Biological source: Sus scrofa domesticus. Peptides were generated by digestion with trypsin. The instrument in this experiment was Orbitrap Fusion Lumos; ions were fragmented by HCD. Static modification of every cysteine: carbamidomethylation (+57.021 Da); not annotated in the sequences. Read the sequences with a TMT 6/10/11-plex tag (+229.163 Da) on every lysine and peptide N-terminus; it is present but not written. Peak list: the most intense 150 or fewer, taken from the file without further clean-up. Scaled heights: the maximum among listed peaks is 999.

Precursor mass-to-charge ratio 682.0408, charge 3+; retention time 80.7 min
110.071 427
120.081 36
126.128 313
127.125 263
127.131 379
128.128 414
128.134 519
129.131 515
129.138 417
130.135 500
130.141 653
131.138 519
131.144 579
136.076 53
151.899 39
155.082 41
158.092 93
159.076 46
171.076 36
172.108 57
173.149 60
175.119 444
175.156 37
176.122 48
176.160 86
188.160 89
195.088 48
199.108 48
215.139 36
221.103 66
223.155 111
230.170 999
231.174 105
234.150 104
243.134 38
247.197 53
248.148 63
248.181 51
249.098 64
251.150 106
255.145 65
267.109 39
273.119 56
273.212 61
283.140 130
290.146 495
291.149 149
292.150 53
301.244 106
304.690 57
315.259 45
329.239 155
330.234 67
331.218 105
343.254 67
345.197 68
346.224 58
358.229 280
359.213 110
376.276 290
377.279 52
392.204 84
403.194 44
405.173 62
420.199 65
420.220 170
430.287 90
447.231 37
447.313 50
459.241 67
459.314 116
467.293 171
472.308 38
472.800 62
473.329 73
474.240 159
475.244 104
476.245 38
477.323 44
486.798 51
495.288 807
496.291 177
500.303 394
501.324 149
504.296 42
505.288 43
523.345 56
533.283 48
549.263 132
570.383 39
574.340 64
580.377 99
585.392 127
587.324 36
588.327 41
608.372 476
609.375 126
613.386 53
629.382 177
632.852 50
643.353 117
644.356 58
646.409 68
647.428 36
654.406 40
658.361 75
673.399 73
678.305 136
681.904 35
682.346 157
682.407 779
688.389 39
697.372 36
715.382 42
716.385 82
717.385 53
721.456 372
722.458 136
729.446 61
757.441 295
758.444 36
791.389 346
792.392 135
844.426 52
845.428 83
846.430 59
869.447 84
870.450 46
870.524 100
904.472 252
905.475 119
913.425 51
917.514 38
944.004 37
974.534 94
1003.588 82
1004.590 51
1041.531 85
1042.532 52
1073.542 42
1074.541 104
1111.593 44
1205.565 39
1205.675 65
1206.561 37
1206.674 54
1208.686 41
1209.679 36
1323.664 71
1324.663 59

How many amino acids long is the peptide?
A total of 16 residues.

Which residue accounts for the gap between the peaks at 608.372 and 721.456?
The interval measures 113.084 and matches leucine or isoleucine (L/I), residue mass 113.084.

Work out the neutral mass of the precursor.
2043.101 Da, where the mass equals 3 times (m/z − 1.00728).

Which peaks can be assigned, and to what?
immonium H 110.071; reporter 126.128; reporter 127.125; reporter 127.131; reporter 128.128; reporter 128.134; reporter 129.131; reporter 129.138; reporter 130.135; reporter 130.141; reporter 131.138; reporter 131.144; y1-NH3 158.092; y1 175.119; y1 iso1 176.122; intact tag 230.170; intact tag iso1 231.174; b2^2+ 248.148; int. PGQ 283.140; b3^2+ 304.690; a1 330.234; b1 358.229; y4-NH3 403.194; int. PGQH 420.199; y4 420.220; a2 467.293; b2 495.288; b2 iso1 496.291; int. PGQHL 533.283; y5 549.263; a3 580.377; b3 608.372; b3 iso1 609.375; y6 678.305; b4 721.456; b4 iso1 722.458; y7 791.389; y7 iso1 792.392; y8 904.472; y8 iso1 905.475; b7 1003.588; b7 iso1 1004.590; y9 1041.531; y9 iso1 1042.532; y12 1323.664; y12 iso1 1324.663

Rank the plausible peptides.
QHIIPGQHLLEESGTR (99%)